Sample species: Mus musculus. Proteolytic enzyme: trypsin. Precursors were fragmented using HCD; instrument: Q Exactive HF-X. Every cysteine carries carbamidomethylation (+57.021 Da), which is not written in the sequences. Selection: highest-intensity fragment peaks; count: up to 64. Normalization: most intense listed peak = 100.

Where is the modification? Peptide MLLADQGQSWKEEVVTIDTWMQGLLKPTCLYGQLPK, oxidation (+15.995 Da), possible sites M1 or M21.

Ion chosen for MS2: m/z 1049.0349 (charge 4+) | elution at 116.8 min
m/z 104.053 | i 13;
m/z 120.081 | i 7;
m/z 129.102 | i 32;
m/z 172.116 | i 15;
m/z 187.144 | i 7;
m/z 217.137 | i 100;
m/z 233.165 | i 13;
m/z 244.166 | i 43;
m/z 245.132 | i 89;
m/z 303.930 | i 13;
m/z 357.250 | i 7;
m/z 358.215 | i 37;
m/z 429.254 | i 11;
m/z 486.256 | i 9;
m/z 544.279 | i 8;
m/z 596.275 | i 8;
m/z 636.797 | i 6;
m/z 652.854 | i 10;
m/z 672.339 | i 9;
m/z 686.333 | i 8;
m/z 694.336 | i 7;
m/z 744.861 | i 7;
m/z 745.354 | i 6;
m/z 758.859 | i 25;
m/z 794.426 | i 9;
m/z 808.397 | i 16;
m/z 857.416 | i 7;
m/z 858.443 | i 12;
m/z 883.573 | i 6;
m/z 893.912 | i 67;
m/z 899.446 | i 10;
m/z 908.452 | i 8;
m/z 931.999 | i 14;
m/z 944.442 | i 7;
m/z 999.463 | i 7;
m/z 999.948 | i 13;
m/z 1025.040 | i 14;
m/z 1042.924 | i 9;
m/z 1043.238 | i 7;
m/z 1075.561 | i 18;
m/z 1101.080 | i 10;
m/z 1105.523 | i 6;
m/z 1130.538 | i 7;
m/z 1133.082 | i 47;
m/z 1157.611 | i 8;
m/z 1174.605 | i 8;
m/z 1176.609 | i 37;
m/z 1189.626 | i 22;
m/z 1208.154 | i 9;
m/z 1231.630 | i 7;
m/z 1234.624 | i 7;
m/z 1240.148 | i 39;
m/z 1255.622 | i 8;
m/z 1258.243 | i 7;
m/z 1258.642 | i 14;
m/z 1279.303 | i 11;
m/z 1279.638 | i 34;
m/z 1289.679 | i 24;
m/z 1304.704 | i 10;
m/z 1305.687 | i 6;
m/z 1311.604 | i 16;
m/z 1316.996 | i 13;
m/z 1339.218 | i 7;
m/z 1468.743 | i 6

The assignment to M21 agrees with b2 at 245.132, y19++ at 1133.082 and y21++ at 1240.148, while the assignment to M1 does not. The site is M21, and the peptide is written MLLADQGQSWKEEVVTIDTWM(+15.99)QGLLKPTCLYGQLPK.

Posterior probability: 0.99
What each peak is: 244.166 is y2, 357.250 is y3, 1176.609 is y10, 1304.704 is y11, 652.854 is y11++, 931.999 is y16++, 1025.040 is y17++, 1075.561 is y18++, 1133.082 is y19++, 1189.626 is y20++, 1240.148 is y21++, 1289.679 is y22++, 1339.218 is y23++, 1174.605 is y30+++, 1255.622 is y32+++, 1279.303 is y33+++, 1316.996 is y34+++, 245.132 is b2, 358.215 is b3, 429.254 is b4, 544.279 is b5, 672.339 is b6, 857.416 is b8, 944.442 is b9, 1130.538 is b10, 1258.642 is b11, 694.336 is b12++, 758.859 is b13++, 808.397 is b14++, 908.452 is b16++, 1279.638 is b33+++, 129.102 is y1-H2O, 1101.080 is y19-CH4SO++, 1157.611 is y20-CH4SO++, 1231.630 is y21-NH3++, 899.446 is b16-H2O++, 217.137 is a2, 486.256 is int KEEV, 104.053 is imm M